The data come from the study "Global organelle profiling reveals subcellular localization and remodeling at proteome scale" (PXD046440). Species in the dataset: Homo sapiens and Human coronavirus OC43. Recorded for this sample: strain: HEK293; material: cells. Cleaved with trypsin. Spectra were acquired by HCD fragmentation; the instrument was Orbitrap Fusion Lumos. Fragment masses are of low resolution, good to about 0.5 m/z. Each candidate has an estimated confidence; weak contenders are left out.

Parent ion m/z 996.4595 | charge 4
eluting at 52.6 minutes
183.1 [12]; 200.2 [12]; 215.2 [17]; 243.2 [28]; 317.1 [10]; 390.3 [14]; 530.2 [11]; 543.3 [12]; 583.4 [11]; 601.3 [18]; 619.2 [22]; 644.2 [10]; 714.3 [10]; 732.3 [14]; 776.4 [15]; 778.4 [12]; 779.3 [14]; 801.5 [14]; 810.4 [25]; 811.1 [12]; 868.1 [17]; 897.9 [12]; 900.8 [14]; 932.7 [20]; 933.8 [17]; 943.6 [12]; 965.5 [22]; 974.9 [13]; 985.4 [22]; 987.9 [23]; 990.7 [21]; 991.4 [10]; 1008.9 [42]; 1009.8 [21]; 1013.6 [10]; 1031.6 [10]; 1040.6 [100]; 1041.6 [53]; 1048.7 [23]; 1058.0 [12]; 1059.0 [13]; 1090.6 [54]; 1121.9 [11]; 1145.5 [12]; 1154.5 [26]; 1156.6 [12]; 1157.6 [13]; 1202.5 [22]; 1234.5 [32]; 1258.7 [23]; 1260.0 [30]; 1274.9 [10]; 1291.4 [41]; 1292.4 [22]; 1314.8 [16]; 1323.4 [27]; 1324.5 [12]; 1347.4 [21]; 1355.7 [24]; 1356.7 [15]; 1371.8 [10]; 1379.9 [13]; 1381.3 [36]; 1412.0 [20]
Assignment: ELFASALSNDLLQNC[+57.0215]QVSEEDGRGEPAM[+15.9949]ESSQIVSR (fairly confident, 90%)
PTMs: carbamidomethylation on C15 and oxidation on M28; Formula: C163H264N48O64S2; Theoretical neutral mass: 3981.8320 Da; Error: -5.8 ppm; Intensity explained: 36%; Backbone bonds with an ion: 15 of 35; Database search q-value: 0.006; Protein's organism: Homo sapiens; Neutral mass: 3981.809 Da; Stretches of unproven order: E1-L2, A4-A6, S8-D10, Q16-V17, S18-E19, G22-E29, S30-R36
Assignments: 776.4: y7, 810.4: y15 2+, 868.1: y16 2+, 932.7: y17 2+, 1040.6: y19 2+, 1154.5: y21 2+, 1234.5: y22 2+, 1291.4: y23 2+, 1412.0: y25 2+, 243.2: b2, 390.3: b3, 619.2: b6, 732.3: b7, 1048.7: b10, 1274.9: b12, 601.3: b6-H2O, 801.5: b8-H2O, 215.2: a2, 1031.6: b10-NH3 or y19-H2O 2+